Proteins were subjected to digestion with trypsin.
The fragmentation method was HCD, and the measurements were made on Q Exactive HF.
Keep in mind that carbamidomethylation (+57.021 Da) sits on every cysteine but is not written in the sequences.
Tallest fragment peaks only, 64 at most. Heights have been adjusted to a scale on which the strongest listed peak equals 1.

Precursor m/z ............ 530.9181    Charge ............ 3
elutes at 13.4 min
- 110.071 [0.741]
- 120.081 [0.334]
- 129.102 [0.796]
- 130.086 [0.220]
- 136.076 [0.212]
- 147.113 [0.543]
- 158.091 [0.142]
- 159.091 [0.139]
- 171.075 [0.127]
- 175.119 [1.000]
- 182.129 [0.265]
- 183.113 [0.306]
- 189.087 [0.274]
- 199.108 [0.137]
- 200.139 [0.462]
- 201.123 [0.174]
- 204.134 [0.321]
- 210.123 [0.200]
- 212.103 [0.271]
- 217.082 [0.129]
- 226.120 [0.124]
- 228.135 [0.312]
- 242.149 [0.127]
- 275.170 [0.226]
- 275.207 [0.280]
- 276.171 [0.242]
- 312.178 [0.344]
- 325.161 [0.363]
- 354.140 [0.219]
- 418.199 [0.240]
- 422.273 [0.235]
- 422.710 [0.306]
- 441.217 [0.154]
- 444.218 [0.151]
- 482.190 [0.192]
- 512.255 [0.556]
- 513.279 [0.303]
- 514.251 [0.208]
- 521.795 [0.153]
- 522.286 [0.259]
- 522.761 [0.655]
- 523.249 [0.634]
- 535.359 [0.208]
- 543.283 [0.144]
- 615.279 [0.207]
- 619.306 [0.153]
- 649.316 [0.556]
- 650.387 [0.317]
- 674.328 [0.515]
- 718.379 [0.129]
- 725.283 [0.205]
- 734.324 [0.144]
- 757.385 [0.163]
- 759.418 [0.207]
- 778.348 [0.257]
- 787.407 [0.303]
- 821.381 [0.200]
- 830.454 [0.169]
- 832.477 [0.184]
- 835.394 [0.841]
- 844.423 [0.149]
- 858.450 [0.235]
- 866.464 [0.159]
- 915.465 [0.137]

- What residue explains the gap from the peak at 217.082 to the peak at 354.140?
  The residue mass of histidine (H) is 137.059, which matches the gap of 137.058.

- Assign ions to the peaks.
  y1 = 147.113; y2 = 275.207; y3 = 422.273; y4 = 535.359; y5 = 650.387; y7 = 866.464; y10^2 = 619.306; b2 = 217.082; b3 = 354.140; b4 = 482.190; b6 = 725.283; y1-H2O = 129.102; y1-NH3 = 130.086; a2 = 189.087; immonium H = 110.071; immonium F = 120.081

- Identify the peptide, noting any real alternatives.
  SEHQQDSEDLFKK (confidence 99%)